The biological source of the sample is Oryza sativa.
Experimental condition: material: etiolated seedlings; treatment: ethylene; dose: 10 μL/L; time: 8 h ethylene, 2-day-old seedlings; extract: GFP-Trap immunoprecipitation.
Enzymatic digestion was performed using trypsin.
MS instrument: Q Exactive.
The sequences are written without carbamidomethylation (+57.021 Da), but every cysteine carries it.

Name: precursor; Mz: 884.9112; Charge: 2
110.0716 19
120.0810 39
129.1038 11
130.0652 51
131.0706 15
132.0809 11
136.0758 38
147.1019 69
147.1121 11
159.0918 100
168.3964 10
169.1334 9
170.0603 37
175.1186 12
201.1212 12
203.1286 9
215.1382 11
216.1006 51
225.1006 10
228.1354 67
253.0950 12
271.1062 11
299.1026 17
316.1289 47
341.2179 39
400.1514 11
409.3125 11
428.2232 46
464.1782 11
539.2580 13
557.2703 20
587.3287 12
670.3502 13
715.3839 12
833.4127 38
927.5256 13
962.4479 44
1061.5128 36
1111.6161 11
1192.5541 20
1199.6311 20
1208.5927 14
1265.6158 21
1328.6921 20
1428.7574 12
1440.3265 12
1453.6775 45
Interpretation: WETSGFVEYIESGHK [99%]
Modifications: none
Bond coverage: 10 of 14
Neutral mass: 1767.808 Da
Stretches of unproven order: W1-E2, T3-S4, S12-H14
Assignments:
y1 147.1121
y4 428.2232
y5 557.2703
y6 670.3502
y7 833.4127
y8 962.4479
y9 1061.5128
y10 1208.5927
y11 1265.6158
y13 1453.6775
b2 316.1289
y5-H2O 539.2580
Imm-H 110.0716
Imm-F 120.0810
Imm-Y 136.0758
Imm-W 159.0918